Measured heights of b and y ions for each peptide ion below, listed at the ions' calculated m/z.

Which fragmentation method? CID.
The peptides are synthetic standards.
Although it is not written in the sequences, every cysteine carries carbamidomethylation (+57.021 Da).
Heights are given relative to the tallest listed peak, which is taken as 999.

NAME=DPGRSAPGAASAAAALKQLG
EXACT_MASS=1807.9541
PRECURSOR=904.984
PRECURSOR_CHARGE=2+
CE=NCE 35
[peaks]
626.307 10 "b_15^2+"
798.944 30 "y_18^2+"
810.926 40 "b_18^2+"
847.471 999 "y_19^2+"
867.468 50 "b_19^2+"
1225.690 20 "y_14"
1251.608 10 "b_15"
1364.692 20 "b_16"
END

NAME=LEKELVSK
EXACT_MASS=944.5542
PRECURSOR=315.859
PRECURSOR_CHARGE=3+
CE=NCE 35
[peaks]
147.113 83 "y_1"
167.110 100 "y_3^2+"
223.652 67 "y_4^2+"
234.145 533 "y_2"
243.134 233 "b_2"
250.639 117 "b_4^2+"
288.174 83 "y_5^2+"
307.181 500 "b_5^2+"
333.213 583 "y_3"
352.221 799 "y_6^2+"
356.716 200 "b_6^2+"
371.229 50 "b_3"
400.232 33 "b_7^2+"
416.742 999 "y_7^2+"
446.297 83 "y_4"
500.271 67 "b_4"
575.340 50 "y_5"
613.356 67 "b_5"
END

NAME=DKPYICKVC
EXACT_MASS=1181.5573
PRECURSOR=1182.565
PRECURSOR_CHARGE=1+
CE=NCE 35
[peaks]
406.212 20 "y_3"
566.242 150 "y_4"
617.329 80 "b_5"
679.327 90 "y_5"
777.360 110 "b_6"
842.390 40 "y_6"
905.455 370 "b_7"
939.443 729 "y_7"
1004.523 999 "b_8"
1067.538 859 "y_8"
END

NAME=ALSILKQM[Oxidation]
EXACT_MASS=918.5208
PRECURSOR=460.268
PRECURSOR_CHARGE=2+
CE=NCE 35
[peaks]
166.053 40 "y_1"
185.128 270 "b_2"
272.160 140 "b_3"
294.112 50 "y_2"
368.207 260 "y_6^2+"
385.245 230 "b_4"
422.207 460 "y_3"
424.749 40 "y_7^2+"
498.329 180 "b_5"
535.291 859 "y_4"
626.424 30 "b_6"
648.375 210 "y_5"
735.407 999 "y_6"
754.482 80 "b_7"
END

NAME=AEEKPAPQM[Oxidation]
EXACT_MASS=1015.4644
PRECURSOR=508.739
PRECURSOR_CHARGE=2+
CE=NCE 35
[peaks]
166.053 140 "y_1"
201.087 280 "b_2"
278.142 10 "b_5^2+"
294.112 40 "y_2"
330.130 150 "b_3"
391.165 999 "y_3"
408.700 80 "y_7^2+"
426.217 210 "b_8^2+"
458.225 270 "b_4"
462.202 10 "y_4"
473.221 70 "y_8^2+"
559.254 569 "y_5"
626.314 939 "b_6"
687.349 170 "y_6"
723.367 60 "b_7"
816.392 549 "y_7"
851.426 410 "b_8"
END

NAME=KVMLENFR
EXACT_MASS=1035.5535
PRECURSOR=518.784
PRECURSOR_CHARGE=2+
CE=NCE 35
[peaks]
175.119 20 "y_1"
228.171 60 "b_2"
322.187 20 "y_2"
359.211 30 "b_3"
405.202 20 "y_6^2+"
436.230 100 "y_3"
454.737 30 "y_7^2+"
472.295 50 "b_4"
565.273 190 "y_4"
601.338 40 "b_5"
678.357 280 "y_5"
809.397 999 "y_6"
862.449 20 "b_7"
908.466 599 "y_7"
END

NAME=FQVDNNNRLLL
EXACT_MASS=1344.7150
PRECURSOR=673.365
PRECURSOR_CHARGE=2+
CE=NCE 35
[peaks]
245.186 40 "y_2"
276.134 110 "b_2"
358.270 30 "y_3"
371.732 10 "y_6^2+"
375.203 40 "b_3"
428.754 10 "y_7^2+"
486.267 110 "y_8^2+"
490.230 50 "b_4"
494.733 40 "b_8^2+"
514.371 60 "y_4"
535.801 30 "y_9^2+"
551.275 250 "b_9^2+"
599.831 400 "y_10^2+"
604.273 30 "b_5"
607.817 999 "b_10^2+"
628.414 80 "y_5"
718.315 30 "b_6"
742.457 30 "y_6"
832.358 30 "b_7"
856.500 70 "y_7"
971.527 140 "y_8"
988.460 70 "b_8"
1070.595 190 "y_9"
1101.544 120 "b_9"
1198.654 20 "y_10"
1214.628 20 "b_10"
END